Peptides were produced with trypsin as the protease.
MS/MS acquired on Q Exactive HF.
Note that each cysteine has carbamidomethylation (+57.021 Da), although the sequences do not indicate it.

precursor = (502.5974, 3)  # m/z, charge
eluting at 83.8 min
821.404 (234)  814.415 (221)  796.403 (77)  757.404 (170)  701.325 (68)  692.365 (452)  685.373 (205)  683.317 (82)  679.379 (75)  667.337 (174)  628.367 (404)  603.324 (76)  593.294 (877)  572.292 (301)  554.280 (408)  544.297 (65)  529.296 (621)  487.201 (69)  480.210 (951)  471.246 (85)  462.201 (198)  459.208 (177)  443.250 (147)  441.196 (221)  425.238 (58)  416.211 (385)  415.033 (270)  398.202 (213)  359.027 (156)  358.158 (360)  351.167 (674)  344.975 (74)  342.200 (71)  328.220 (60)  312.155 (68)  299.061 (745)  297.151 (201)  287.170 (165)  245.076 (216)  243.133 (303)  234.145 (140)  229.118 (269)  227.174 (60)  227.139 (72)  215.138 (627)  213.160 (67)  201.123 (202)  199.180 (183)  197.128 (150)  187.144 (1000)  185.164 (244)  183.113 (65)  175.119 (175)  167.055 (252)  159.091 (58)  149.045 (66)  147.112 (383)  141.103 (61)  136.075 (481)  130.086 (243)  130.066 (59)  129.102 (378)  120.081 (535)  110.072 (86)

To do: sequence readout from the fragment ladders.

Precursor: m/z 502.5974; charge: 3+; neutral mass: 1504.770 Da.

Reading the y ions from the C-terminus, with water plus a proton (19.018) as the start:
y1 147.112: +128.094 = K
y3 351.167: +204.055 = a gap, perhaps G + M(+15.99)
y4 480.210: +129.043 = E
y5 593.294: +113.084 = L/I
y6 692.365: +99.071 = V
y7 821.404: +129.039 = E
From the final y ion to the full peptide (MH+): 684.37 = an unassigned stretch

We read the b series from the N-terminus, starting from a proton (1.007):
b2 215.138: +214.131 = a gap, perhaps L/I + T
b3 328.220: +113.082 = L/I
b4 443.250: +115.030 = D
b5 572.292: +129.042 = E
b6 685.373: +113.081 = L/I
b7 814.415: +129.042 = E

Together the steps give [214.131]LDELEVLE[204.055]K, with each open stretch written as its mass. Any L could be I.

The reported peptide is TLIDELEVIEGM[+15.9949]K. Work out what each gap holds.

Gap 214.131 -> TL (214.132)
Gap 204.055 -> GM[+15.9949] (204.057)
Total: 1504.769 Da calculated, 1504.770 Da from the precursor.

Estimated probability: 99%
Assignments:
- y1-H2O, 129.102
- y1-NH3, 130.086
- y1, 147.112
- int(VI-CO), 185.164
- a2, 187.144
- b2-H2O, 197.128
- int(LI-CO), 199.180
- int(ID-CO), 201.123
- int(VI), 213.160
- b2, 215.138
- int(LI), 227.174
- int(ID), 229.118
- int(EL), 243.133
- int(DE), 245.076
- y3-CH4SO, 287.170
- y5++, 297.151
- b3, 328.220
- int(LID), 342.200
- y3, 351.167
- int(IDE), 358.158
- y4-CH4SO, 416.211
- b4-H2O, 425.238
- b4, 443.250
- y4-H2O, 462.201
- int(LIDE), 471.246
- y4, 480.210
- int(DELE), 487.201
- y5-CH4SO, 529.296
- a5, 544.297
- b5-H2O, 554.280
- b5, 572.292
- y5, 593.294
- y6-CH4SO, 628.367
- b6, 685.373
- y6, 692.365
- y7-CH4SO, 757.404
- b7-H2O, 796.403
- b7, 814.415
- y7, 821.404